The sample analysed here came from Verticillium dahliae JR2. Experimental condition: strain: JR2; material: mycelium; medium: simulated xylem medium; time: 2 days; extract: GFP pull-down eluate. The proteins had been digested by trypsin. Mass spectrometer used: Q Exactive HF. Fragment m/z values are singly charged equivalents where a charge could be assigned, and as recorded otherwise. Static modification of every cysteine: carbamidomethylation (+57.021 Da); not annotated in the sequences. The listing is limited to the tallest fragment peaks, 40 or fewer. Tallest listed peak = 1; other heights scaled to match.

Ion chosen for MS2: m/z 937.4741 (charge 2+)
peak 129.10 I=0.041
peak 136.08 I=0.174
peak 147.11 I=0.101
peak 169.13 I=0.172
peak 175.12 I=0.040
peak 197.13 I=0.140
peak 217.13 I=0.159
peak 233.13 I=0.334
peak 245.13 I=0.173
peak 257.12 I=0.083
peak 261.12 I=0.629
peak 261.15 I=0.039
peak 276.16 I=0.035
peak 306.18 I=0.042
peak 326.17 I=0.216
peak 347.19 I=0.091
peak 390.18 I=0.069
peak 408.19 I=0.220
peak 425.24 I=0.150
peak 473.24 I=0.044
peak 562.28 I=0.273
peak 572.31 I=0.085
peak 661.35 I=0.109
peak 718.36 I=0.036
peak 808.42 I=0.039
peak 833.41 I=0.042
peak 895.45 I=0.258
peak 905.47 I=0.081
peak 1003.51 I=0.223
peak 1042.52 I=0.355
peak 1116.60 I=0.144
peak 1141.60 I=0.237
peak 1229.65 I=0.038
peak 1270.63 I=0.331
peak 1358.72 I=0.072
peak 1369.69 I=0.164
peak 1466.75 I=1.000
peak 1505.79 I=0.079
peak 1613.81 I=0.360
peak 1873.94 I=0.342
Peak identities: y13 (1466.75), b2 (261.12), y14 (1613.81), y9 (1042.52), prec (1873.94), a2 (233.13), y11 (1270.63), y5 (562.28), y8 (895.45), y10 (1141.60), b3 (408.19), PVE internal (326.17), imm. Y (136.08), PF internal (245.13), PV-CO internal (169.13), y12 (1369.69), PF-CO internal (217.13), PVEV internal (425.24), PV internal (197.13), y6 (661.35), y1 (147.11), y3 (347.19), PVEVF internal (572.31), b3-H2O (390.18), FPVE internal (473.24), y1-H2O (129.10), y7 (808.42), y2 (276.16)
Best candidate: YPFPVEVFSFVSQAEK 99%
PTMs: none
Backbone bonds with an ion: 13 of 15
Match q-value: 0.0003
Measured neutral mass: 1872.934 Da